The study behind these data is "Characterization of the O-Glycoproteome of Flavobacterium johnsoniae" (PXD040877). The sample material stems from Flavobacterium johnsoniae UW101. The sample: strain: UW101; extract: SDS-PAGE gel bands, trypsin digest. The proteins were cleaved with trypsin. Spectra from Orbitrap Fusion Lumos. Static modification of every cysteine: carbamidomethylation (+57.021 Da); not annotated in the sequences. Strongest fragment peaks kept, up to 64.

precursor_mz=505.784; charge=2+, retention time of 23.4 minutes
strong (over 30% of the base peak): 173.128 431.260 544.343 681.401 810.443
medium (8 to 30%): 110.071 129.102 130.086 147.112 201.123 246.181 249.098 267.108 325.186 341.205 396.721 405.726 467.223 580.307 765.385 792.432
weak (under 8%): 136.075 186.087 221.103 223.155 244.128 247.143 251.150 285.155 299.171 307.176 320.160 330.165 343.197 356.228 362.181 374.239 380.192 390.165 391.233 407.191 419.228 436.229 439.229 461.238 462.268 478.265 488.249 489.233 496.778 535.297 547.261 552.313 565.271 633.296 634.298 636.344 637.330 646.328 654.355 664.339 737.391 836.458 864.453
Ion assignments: 147.112 is y1 +K, 246.181 is y2 +V, 374.239 is y3 +Q, 431.260 is y4 +G, 544.343 is y5 +L, 681.401 is y6 +H, 341.205 is y6^2, 810.443 is y7 +E, 405.726 is y7^2, 462.268 is y8^2 +I, 201.123 is b2 +SI, 330.165 is b3 +E, 467.223 is b4 +H, 580.307 is b5 +L, 637.330 is b6 +G, 765.385 is b7 +Q, 864.453 is b8 +V, 129.102 is y1-18, 130.086 is y1-17, 356.228 is y3-18, 792.432 is y7-18, 396.721 is y7-18^2, 173.128 is a2, 439.229 is a4, 552.313 is a5, 737.391 is a7, 836.458 is a8, 496.778 is precursor-18^2, 186.087 is internal GQ, 223.155 is internal HL-28, 249.098 is internal EH-18, 251.150 is internal HL, 267.108 is internal EH, 285.155 is internal GQV, 299.171 is internal LGQ, 362.181 is internal IEH-18, 380.192 is internal IEH, 436.229 is internal HLGQ, 110.071 is imm. H
First choice: SIEHLGQVK, probability 99%
Monoisotopic mass: 1009.5556 Da; Cleavages seen: 8 of 8; Protein: YetF C-terminal domain-containing protein (Fjoh_2617, A5FGN2); Taxon: Flavobacterium johnsoniae; Precursor neutral mass: 1009.553 Da; Residues the ladder does not order: none